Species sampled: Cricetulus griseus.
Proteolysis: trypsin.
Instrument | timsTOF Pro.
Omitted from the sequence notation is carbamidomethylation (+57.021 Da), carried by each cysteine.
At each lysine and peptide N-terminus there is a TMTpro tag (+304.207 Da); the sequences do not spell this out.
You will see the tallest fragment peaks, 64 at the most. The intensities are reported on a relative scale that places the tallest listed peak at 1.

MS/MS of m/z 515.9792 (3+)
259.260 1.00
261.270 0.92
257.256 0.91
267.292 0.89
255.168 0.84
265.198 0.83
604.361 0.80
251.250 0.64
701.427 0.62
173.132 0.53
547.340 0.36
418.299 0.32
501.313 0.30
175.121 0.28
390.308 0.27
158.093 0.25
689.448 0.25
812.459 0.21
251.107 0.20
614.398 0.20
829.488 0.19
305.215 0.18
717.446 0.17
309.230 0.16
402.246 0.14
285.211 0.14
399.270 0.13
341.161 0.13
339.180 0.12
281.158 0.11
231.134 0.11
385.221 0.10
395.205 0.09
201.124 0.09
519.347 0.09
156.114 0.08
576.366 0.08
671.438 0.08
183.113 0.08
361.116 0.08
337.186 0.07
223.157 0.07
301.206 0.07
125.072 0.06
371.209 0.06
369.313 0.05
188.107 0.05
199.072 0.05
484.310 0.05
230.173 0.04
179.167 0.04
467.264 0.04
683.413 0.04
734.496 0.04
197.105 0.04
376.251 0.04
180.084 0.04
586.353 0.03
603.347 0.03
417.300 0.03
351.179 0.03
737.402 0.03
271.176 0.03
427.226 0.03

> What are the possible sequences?
IEGLQSLVNLR, probability 99%

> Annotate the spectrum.
y1-17: 158.09
y1: 175.12
y2-17: 271.18
intact tag: 305.22
y3-17: 385.22
y3: 402.25
b1: 418.30
y4: 501.31
a2: 519.35
b2: 547.34
a3: 576.37
b3-18: 586.35
b3: 604.36
y5: 614.40
y6-18: 683.41
a4: 689.45
y6: 701.43
b4: 717.45
y7-17: 812.46
y7: 829.49

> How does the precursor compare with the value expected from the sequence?
The error is -3.4 ppm, given a calculated m/z of 515.9810.

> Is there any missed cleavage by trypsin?
Zero.

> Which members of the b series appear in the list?
b1, b2, b3 and b4.